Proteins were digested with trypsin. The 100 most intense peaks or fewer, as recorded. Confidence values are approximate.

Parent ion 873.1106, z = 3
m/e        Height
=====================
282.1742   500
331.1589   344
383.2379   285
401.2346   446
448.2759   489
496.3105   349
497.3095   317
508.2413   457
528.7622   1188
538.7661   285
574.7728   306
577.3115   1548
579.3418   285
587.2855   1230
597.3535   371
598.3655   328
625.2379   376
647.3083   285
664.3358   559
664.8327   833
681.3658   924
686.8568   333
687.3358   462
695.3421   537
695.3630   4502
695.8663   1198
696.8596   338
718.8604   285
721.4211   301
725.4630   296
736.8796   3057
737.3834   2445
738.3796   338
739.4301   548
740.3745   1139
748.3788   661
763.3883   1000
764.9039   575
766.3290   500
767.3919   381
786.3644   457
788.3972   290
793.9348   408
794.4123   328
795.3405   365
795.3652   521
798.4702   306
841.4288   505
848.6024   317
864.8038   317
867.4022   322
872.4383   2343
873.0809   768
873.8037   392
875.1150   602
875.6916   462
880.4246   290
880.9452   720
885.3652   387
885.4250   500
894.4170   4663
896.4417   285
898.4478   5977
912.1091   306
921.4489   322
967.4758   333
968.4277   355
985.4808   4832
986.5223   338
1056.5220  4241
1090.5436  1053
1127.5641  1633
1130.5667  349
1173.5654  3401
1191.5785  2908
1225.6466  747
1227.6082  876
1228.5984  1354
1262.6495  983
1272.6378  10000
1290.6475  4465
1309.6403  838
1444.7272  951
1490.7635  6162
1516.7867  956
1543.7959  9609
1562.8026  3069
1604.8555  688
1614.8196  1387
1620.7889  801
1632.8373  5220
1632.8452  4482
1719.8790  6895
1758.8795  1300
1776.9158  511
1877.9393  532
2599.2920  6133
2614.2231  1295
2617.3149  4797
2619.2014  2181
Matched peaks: 448.2759 [y4+], 577.3115 [y5+], 740.3745 [y6+], 841.4288 [y7+], 898.4478 [y8+], 985.4808 [y9+], 1056.5220 [y10+], 528.7622 [y10++], 1127.5641 [y11+], 1228.5984 [y12+], 664.3358 [y13++], 508.2413 [b4+], 795.3405 [b7+], 894.4170 [b8+], 1090.5436 [b10+], 1191.5785 [b11+], 1290.6475 [b12+], 695.3630 [b13++], 1490.7635 [b14+], 1632.8452 [b16+], 1719.8790 [b17+], 1776.9158 [b18+], 1877.9393 [b19+], 880.4246 [y8-H2O+], 967.4758 [y9-H2O+], 1309.6403 [y13-H2O+], 1173.5654 [b11-H2O+], 587.2855 [b11-H2O++], 1272.6378 [b12-H2O+], 686.8568 [b13-NH3++], 736.8796 [b14-H2O++], 1543.7959 [b15-H2O+], 1614.8196 [b16-H2O+], 1758.8795 [b18-H2O+], 1227.6082 [b24-NH3++], 1262.6495 [a12+], 1604.8555 [a16+], 2617.3149 [precursor+], 331.1589 [int(TAAS)], 401.2346 [int(TVVT)], 496.3105 [int(PVTVV)], 664.8327 [y13++ isotope], 695.8663 [b13++ isotope], 737.3834 [b14-H2O++ isotope]
Plausible peptides:
* KYTDETGVPVTVVTAASGTYESTLK - 99%
PTMs: none; Elemental formula: C115H185N27O42; Calculated monoisotopic mass: 2616.3170 Da; Error: -2.7 ppm; Intensity explained: 71%; Backbone bonds with an ion: 15 of 24